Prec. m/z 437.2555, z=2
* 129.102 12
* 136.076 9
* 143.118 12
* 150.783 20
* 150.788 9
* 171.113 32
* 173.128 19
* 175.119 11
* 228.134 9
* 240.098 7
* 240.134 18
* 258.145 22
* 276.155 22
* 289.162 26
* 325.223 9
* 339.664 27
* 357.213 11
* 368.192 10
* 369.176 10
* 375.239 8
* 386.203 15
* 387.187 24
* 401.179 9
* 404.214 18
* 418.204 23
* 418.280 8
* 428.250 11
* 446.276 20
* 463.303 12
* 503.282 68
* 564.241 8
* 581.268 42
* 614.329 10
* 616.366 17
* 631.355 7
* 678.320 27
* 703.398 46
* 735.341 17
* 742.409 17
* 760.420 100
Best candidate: LGSIVQEK (99%)
Theoretical neutral mass: 872.4967 Da | Mass error: -0.3 ppm | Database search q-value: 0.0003
Labelled peaks:
* 129.102 12 [y1-H2O]
* 136.076 9 [?]
* 143.118 12 [a2]
* 150.783 20 [?]
* 150.788 9 [?]
* 171.113 32 [b2]
* 173.128 19 [?]
* 175.119 11 [?]
* 228.134 9 [internal-VQ]
* 240.098 7 [?]
* 240.134 18 [b3-H2O]
* 258.145 22 [b3]
* 276.155 22 [y2]
* 289.162 26 [?]
* 325.223 9 [?]
* 339.664 27 [?]
* 357.213 11 [internal-GSIV]
* 368.192 10 [?]
* 369.176 10 [?]
* 375.239 8 [?]
* 386.203 15 [y3-H2O]
* 387.187 24 [y3-NH3]
* 401.179 9 [?]
* 404.214 18 [y3]
* 418.204 23 [?]
* 418.280 8 [?]
* 428.250 11 [precursor-H2O^2+]
* 446.276 20 [?]
* 463.303 12 [?]
* 503.282 68 [y4]
* 564.241 8 [?]
* 581.268 42 [?]
* 614.329 10 [?]
* 616.366 17 [y5]
* 631.355 7 [?]
* 678.320 27 [?]
* 703.398 46 [y6]
* 735.341 17 [?]
* 742.409 17 [y7-H2O]
* 760.420 100 [y7]
Apparently also in the isolation window: KFVAQGPYENR (3+, m/z 436.89): y1 (175.12) | y2 (289.16) | b3 (375.24) | y3 (418.20) | b4 (446.28) | y4 (581.27) | b6 (631.36) | y5 (678.32) | y6 (735.34)

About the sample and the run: Species of origin: Chlamydomonas reinhardtii. Conditions of this sample: material: soluble secretome of mating gametes; extract: SDS-PAGE gel slice, tryptic digest. The sample was digested using trypsin. Spectrometer: Orbitrap Fusion.